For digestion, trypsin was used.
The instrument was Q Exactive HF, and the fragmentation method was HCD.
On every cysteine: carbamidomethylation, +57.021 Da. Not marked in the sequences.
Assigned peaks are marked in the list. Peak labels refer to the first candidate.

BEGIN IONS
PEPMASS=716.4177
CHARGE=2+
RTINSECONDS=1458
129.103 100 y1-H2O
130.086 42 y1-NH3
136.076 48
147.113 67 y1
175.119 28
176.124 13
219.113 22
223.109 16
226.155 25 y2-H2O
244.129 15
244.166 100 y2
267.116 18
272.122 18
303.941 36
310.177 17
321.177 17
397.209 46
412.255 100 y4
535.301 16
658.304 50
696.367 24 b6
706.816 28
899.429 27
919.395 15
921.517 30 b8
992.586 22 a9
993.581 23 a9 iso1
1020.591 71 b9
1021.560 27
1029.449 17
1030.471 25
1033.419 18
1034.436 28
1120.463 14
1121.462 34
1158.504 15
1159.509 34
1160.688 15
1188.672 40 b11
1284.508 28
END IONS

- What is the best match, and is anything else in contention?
  IRAPEEPKVPAPK
ID confidence: very strong
Likely also present: DGVEMTREDSYK, charge 2, m/z 715.32; its peaks: b3 272.122, y2 310.177, y3 397.209, b9 1033.419, b10 1120.463, y9 1158.504